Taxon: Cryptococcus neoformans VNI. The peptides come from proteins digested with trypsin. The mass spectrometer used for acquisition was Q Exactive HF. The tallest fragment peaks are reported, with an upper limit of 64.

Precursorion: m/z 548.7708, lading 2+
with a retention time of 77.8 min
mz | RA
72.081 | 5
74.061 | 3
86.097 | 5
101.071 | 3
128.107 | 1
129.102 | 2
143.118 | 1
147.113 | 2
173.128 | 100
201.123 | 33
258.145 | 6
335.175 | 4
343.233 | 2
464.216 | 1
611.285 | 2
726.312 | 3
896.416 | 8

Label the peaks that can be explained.
imm(V) = 72.081, a1 = 74.061, imm(L/I) = 86.097, y1-H2O = 129.102, y1 = 147.113, a2 = 173.128, b2 = 201.123, b3 = 258.145, y3 = 335.175, y4 = 464.216, y5 = 611.285, y6 = 726.312, y8 = 896.416

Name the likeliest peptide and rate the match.
TVGLDFEGMK [very strong]

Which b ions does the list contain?
b2 and b3.

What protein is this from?
Aspartate aminotransferase (CNAG_06088, J9W2G0), residues 185 to 194; number of other genes with the same peptide: 1.

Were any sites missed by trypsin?
The peptide contains none.